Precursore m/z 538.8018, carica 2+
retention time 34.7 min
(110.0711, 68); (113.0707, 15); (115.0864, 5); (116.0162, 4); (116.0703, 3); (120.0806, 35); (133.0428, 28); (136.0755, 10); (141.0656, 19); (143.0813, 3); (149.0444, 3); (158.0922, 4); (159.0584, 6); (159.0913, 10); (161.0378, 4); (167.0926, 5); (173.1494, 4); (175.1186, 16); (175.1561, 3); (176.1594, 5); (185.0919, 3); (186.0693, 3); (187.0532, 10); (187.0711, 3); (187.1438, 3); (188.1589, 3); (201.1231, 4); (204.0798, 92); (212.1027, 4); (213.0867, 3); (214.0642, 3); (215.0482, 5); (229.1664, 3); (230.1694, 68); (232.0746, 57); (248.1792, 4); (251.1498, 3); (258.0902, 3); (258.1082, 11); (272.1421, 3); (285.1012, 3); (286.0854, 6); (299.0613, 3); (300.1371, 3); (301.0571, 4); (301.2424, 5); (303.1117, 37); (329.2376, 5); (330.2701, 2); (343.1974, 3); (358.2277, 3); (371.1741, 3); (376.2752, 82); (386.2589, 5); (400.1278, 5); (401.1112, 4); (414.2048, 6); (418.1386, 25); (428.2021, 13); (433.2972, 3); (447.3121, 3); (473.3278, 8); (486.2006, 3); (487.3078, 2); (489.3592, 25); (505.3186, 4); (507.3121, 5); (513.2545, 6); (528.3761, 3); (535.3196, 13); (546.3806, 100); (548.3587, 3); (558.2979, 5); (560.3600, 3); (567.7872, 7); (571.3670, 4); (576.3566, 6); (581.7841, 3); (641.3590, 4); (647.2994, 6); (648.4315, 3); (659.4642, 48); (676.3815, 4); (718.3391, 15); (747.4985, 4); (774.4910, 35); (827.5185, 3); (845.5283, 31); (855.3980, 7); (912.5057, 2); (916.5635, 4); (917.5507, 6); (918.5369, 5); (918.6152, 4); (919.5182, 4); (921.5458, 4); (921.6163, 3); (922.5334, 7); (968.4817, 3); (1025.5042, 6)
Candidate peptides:
1. C(cam)AADLGLK(tmt) (very high)
Modified residues: carbamidomethylation on C1 and a TMT 6/10/11-plex tag on K8; Formula: C43[13C]4H82N11[15N]O14S; Monoisotopic mass: 1075.5899 Da; Error: -0.8 ppm; Backbone bonds with an ion: 7 of 7; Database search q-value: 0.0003; Protein's organism: Mus musculus; Observed mass: 1075.589 Da; Residues whose order the peaks leave open: none
Peaks accounted for: 376.2752 y1; 489.3592 y2; 546.3806 y3; 659.4642 y4; 774.4910 y5; 845.5283 y6; 916.5635 y7; 232.0746 b2; 303.1117 b3; 418.1386 b4; 827.5185 y6-H2O; 214.0642 b2-H2O; 285.1012 b3-H2O; 400.1278 b4-H2O; 133.0428 a1; 204.0798 a2; 115.0864 internal AA-CO; 143.0813 internal AA; 187.0711 internal AD; 258.1082 internal AAD; 230.1694 tag ion

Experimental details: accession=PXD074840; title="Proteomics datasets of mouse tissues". The origin of the sample is Mus musculus. Recorded for this sample: strain: C57BL/6N; sex: male and female mixed in TMT set. Proteolysis was carried out with trypsin. The mass spectrometer used was Orbitrap Exploris 240, with HCD as the fragmentation method.